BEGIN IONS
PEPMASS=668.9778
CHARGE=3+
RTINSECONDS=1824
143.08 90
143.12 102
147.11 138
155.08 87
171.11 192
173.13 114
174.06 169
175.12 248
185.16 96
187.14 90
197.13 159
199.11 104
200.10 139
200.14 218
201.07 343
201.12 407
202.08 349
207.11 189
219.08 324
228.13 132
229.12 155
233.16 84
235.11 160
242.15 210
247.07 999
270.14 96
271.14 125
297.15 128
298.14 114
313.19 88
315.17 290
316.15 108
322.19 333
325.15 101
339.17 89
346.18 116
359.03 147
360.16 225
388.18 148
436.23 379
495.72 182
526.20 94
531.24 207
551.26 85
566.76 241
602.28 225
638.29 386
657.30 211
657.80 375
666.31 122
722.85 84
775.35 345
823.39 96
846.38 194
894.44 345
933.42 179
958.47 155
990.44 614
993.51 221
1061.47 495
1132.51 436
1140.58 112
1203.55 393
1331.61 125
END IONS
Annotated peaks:
143.08,internal-AA
173.13,internal-LS-CO
175.12,y1
200.10,internal-QA
200.14,internal-NL-CO
201.12,internal-LS
202.08,internal-SN
219.08,a2
228.13,internal-NL
229.12,internal-DL
242.15,internal-LQ
247.07,b2
271.14,internal-QAA
297.15,internal-LSN-H2O
298.14,internal-DLS-H2O
313.19,internal-LQA
315.17,internal-LSN
316.15,internal-DLS
322.19,y2
360.16,b3
388.18,y6(2+)
436.23,y3
495.72,y9(2+)
531.24,y10(2+)
551.26,y4
566.76,y11(2+)
602.28,y12(2+)
638.29,y5
657.80,y13-NH3(2+)
666.31,y13(2+)
722.85,y14(2+)
775.35,y6
823.39,y16(2+)
846.38,y7
933.42,y8
990.44,y9
1061.47,y10
1132.51,y11
1203.55,y12
1331.61,y13
Candidates, best first: {"MDLSNLQAAAGSAHSDNFR": "very high"}
Modified residues: none
Explained intensity: 74%
Cleavages seen: 16 of 18
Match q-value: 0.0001
Taxon: Roseburia intestinalis
Observed mass: 2003.912 Da
Order not shown by the fragments: M1-D2, S4-N5
Probable co-eluting peptide: TPFVGSNFNVTR, 2+, precursor 669.84. Ions: b2 199.11, b3 346.18, y8 894.44, y9 993.51, y10 1140.58

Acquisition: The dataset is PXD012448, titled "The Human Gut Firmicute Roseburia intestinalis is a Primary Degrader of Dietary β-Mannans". Organism of origin: Roseburia intestinalis L1-82. Experimental condition: strain: L1-82; genome: PRJNA30005; medium: YCFA with 0.5% glucose; time: mid-exponential phase. Proteins were subjected to digestion with trypsin. Run on Q Exactive, fragmented with HCD.